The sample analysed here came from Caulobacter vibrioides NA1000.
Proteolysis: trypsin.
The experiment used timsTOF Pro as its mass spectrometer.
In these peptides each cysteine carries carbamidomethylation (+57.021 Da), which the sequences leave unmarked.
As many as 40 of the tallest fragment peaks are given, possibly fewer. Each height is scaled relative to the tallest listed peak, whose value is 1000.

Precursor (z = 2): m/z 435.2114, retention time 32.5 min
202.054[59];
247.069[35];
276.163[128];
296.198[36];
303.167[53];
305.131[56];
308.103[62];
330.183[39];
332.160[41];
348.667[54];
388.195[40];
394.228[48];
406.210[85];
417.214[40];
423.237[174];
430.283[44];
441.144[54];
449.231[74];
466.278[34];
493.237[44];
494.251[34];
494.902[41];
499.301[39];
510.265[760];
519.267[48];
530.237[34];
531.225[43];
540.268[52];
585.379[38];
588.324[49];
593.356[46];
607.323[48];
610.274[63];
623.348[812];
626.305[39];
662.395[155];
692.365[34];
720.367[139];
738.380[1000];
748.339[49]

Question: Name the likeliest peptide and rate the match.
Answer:
- MDLSFTR, probability 0.99

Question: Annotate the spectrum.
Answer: 276.16 y2; 423.24 y3; 510.27 y4; 623.35 y5; 738.38 y6; 406.21 y3-NH3; 493.24 y4-NH3; 720.37 y6-H2O; 332.16 a3